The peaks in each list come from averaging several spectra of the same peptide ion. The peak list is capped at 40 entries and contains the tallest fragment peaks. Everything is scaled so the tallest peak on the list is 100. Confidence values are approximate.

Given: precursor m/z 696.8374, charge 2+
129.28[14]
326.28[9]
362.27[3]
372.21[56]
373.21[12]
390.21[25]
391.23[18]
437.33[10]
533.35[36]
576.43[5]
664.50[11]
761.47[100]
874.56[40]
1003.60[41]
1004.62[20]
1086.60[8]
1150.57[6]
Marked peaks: 391.23 y3 +SER | 533.35 y5 +AA | 761.47 y7 +VE | 874.56 y8 +L | 1003.60 y9 +E | 1150.57 y10 +M[Oxidation] | 390.21 b3 +ELM[Oxidation] | 372.21 b3-H2O | 362.27 a3 | 373.21 b3-H2O 13C | 1004.62 y9 13C
Plausible peptides:
1. ELM[Oxidation]ELVEAASER (prob. 99%)
PTMs: oxidation on M3
Chemical formula: C57H97N15O23S
Calculated monoisotopic mass: 1391.6602 Da
Bond coverage: 6 of 11

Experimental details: Organism(s): Zea mays. Ions fragmented via HCD. Low-resolution MS/MS; allow 0.5 m/z on fragment masses.